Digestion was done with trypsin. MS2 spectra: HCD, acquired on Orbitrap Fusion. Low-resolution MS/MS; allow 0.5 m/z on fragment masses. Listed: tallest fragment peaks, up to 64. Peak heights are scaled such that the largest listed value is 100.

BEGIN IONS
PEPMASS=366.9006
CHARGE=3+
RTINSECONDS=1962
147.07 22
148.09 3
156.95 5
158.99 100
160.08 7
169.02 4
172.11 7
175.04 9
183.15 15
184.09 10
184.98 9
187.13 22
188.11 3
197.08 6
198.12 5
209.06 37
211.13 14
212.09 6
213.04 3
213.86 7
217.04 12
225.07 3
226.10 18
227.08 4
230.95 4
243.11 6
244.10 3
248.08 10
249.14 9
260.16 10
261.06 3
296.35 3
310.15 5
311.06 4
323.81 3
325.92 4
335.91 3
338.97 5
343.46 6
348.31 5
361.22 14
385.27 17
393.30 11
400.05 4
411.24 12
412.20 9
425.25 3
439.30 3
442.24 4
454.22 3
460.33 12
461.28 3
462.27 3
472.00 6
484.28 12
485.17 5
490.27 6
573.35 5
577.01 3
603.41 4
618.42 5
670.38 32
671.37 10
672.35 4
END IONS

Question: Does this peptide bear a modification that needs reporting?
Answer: No, there is none to report.

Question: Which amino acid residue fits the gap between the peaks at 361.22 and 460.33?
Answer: Here the gap is 99.11, a match for valine (V) with its residue mass of 99.07.

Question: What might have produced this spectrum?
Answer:
1. SVNKPIVTIK (confidence 99%)

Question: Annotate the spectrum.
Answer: 147.07 [y1] | 158.99 [a2] | 187.13 [b2] | 243.11 [y2-NH3] | 260.16 [y2] | 361.22 [y3] | 411.24 [b4-H2O or b8-H2O++] | 442.24 [y4-H2O] | 460.33 [y4] | 461.28 [y4 13C] | 573.35 [y5] | 670.38 [y6] | 671.37 [y6 13C]

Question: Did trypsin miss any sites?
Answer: No.